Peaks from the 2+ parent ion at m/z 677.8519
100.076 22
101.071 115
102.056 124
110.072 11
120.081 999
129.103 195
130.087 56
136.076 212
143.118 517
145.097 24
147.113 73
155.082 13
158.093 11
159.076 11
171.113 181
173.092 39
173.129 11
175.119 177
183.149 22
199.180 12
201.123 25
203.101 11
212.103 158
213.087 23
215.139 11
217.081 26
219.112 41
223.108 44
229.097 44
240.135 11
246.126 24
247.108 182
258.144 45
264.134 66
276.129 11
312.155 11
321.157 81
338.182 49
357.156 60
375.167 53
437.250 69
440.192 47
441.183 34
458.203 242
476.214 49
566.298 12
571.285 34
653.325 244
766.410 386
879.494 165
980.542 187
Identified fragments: 120.081: immonium F, 766.410: y6, 653.325: y5, 458.203: b4-H2O, 136.076: immonium Y, 980.542: y8, 247.108: b2, 175.119: y1, 879.494: y7, 102.056: immonium E, 101.071: immonium Q, 321.157: y2-NH3, 437.250: y3, 357.156: b3-H2O, 375.167: b3, 476.214: b4, 338.182: y2, 229.097: b2-H2O, 219.112: a2, 571.285: b5-H2O, 217.081: SE internal, 201.123: LS internal, 566.298: y4, 173.129: LS-CO internal, 215.139: TI internal, 158.093: y1-NH3
Hits:
- [+27.9949]-AFQTILSEVYR [85%]
Intensity explained: 68% | Backbone bonds with an ion: 9 of 10 | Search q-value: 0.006 | Neutral mass: 1353.689 Da | Order not shown by the fragments: A1-F2

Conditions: The sample is from Arabidopsis thaliana. Sample conditions: strain: Col-0; material: roots; treatment: naphthyl acetic acid; dose: 5 µM; time: 3 days after treatment (17 days growth); medium: 0.3x Murashige and Skoog, 1% sucrose, liquid; extract: anti-GFP co-immunoprecipitation of crosslinked microsomes. The proteins had been digested by trypsin. MS/MS acquired on Q Exactive.